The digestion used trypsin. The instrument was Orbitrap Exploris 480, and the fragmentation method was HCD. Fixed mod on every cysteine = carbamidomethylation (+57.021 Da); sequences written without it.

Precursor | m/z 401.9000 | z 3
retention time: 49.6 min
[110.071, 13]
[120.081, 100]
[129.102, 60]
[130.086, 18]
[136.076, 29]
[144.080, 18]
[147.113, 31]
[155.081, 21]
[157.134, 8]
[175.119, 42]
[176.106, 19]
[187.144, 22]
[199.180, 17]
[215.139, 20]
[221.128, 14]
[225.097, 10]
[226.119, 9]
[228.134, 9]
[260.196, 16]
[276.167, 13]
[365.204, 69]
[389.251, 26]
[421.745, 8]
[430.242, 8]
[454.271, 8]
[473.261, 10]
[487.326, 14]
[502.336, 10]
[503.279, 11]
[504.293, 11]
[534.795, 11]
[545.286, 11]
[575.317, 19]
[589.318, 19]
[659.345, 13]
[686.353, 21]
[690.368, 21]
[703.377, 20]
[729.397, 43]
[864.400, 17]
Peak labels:
110.071 → immonium H
129.102 → y1-H2O
130.086 → y1-NH3
147.113 → y1
225.097 → b2
487.326 → y5
Call: SHIEHLGIAVK
Assignment confidence: low, 50%
Runners-up: FTLIPQNSKR (very low, 25%)
The evidence is split between these peptides.